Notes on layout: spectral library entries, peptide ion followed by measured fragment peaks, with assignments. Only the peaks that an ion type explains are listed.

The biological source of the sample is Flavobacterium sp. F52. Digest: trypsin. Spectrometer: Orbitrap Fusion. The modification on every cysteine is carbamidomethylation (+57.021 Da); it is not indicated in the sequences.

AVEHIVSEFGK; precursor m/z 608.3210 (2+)
[351.21, 29] <y3>
[366.18, 9] <internal VEH>
[409.22, 31] <a4>
[433.22, 8] <b8(2+)>
[437.21, 55] <b4>
[458.75, 43] <y8(2+)>
[514.26, 29] <y9-H2O(2+)>
[522.30, 28] <a5>
[523.27, 45] <y9(2+)>
[550.30, 56] <b5>
[567.27, 44] <y5>
[572.80, 16] <y10(2+)>
[666.34, 97] <y6>
[779.43, 100] <y7>
[847.43, 31] <b8-H2O>
[916.48, 33] <y8>
[1027.52, 13] <y9-H2O>
Estimated confidence: 0.99

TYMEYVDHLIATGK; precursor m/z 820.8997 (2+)
[237.12, 37] <a2>
[261.09, 21] <internal ME>
[265.12, 36] <b2>
[305.18, 8] <y3>
[376.22, 50] <y4>
[378.15, 10] <b3-H2O>
[396.16, 18] <b3>
[424.15, 26] <internal YME>
[489.30, 18] <y5>
[525.20, 52] <b4>
[602.39, 27] <y6>
[614.32, 9] <y11-H2O(2+)>
[623.32, 29] <y11(2+)>
[680.34, 13] <y12-NH3(2+)>
[688.26, 19] <b5>
[688.84, 100] <y12(2+)>
[739.45, 35] <y7>
[770.37, 37] <y13(2+)>
[811.90, 16] <precursor-H2O(2+)>
[812.40, 40] <precursor-NH3(2+)>
[836.46, 10] <y8-H2O>
[854.47, 35] <y8>
[953.54, 47] <y9>
[1039.43, 13] <b8>
[1116.60, 8] <y10>
[1245.65, 30] <y11>
Estimated confidence: 0.99

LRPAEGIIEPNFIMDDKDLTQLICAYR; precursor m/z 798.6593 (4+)
[359.17, 8] <internal PNF>
[369.22, 19] <b7(2+)>
[409.22, 13] <y3>
[425.76, 7] <b8(2+)>
[569.25, 60] <y4>
[595.83, 13] <b11(2+)>
[624.35, 28] <b6>
[660.35, 9] <b12-H2O(2+)>
[669.36, 18] <b12(2+)>
[682.33, 54] <y5>
[709.43, 18] <a7>
[737.43, 100] <b7>
[738.36, 42] <y18(3+)>
[748.37, 16] <y12(2+)>
[782.42, 7] <b14-H2O(2+)>
[795.42, 28] <y6>
[850.51, 44] <b8>
[871.41, 30] <y14(2+)>
[923.47, 7] <y7>
[927.96, 36] <y15(2+)>
[979.55, 50] <b9>
[1001.49, 9] <y16(2+)>
[1001.99, 16] <y16(2+) 13C>
[1024.53, 7] <y8>
[1058.51, 9] <y17(2+)>
[1107.04, 31] <y18(2+)>
Estimated confidence: 0.99

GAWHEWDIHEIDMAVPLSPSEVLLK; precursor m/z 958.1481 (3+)
[298.18, 3] <internal PLS>
[452.20, 3] <b4>
[472.35, 3] <y4>
[541.83, 25] <y10(2+)>
[581.25, 5] <b5>
[591.36, 5] <y11(2+)>
[631.27, 7] <b10(2+)>
[687.81, 3] <b11(2+)>
[688.31, 5] <b11(2+) 13C>
[745.32, 6] <b12(2+)>
[785.47, 8] <y7>
[810.85, 11] <b13(2+)>
[846.36, 52] <b14(2+)>
[872.51, 4] <y8>
[882.35, 4] <b7>
[895.90, 100] <b15(2+)>
[944.43, 2] <b16(2+)>
[944.93, 3] <b16(2+) 13C>
[952.14, 10] <precursor-H2O(3+)>
[1000.98, 4] <b17(2+)>
[1044.49, 4] <b18(2+)>
[1082.64, 52] <y10>
[1132.49, 2] <b9>
Estimated confidence: 0.99